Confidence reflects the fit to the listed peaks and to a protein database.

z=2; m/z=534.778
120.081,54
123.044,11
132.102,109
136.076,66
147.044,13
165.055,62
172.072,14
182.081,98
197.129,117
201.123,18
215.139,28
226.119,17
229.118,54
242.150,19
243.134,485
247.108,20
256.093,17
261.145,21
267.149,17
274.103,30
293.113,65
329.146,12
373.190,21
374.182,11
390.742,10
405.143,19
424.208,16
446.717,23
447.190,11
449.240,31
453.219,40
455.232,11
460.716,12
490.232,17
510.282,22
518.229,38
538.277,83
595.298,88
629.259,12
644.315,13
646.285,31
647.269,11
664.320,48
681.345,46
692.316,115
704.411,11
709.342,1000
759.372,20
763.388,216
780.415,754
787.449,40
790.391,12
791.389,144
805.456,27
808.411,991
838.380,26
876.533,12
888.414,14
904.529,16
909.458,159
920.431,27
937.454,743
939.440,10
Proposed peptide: SRFFGNVEL
Confidence in the match: 99%
Mods: none
Chemical formula: C49H73N13O14
Calculated mass: 1067.5400 Da
Share of listed intensity explained: 79%
Bonds covered: 5 of 8
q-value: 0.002
From protein: UPF0688 protein C1orf174 (C1orf174, Q8IYL3)
Protein's organism: Homo sapiens
Precursor neutral mass: 1067.541 Da
Residues the ladder does not order: S1-F4
What each peak is: {"b(6)": 709.342, "b(7)": 808.411, "a(7)": 780.415, "b(8)": 937.454, "y(2)-H2O": 243.134, "a(8)": 909.458, "b(7)-NH3": 791.389, "b(6)-NH3": 692.316, "y(1)": 132.102, "b(5)": 595.298, "b(4)": 538.277, "int. VE": 229.118, "F immonium": 120.081, "a(6)": 681.345, "b(8)-NH3": 920.431, "a(4)": 510.282, "y(2)": 261.145, "int. VE-CO": 201.123, "int. GN": 172.072, "b(8)-NH3++": 460.716, "b(3)-NH3": 374.182}
Likely co-fragmented peptide: ASDMLQLEY [z=2] - y(1) 182.081, b(3) 274.103, b(4) 405.143, y(3) 424.208, b(5) 518.229, b(6) 646.285, b(7) 759.372, b(8) 888.414

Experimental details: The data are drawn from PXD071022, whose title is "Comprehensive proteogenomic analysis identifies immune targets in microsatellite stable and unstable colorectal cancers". Sampled organism(s): Homo sapiens. Recorded for this sample: material: primary tumor tissue (colon); clinical group: colorectal adenocarcinoma; extract: HLA class I peptides (W6/32 immunoprecipitation). These are peptides measured without any protease digest. Spectra were acquired on Orbitrap Ascend.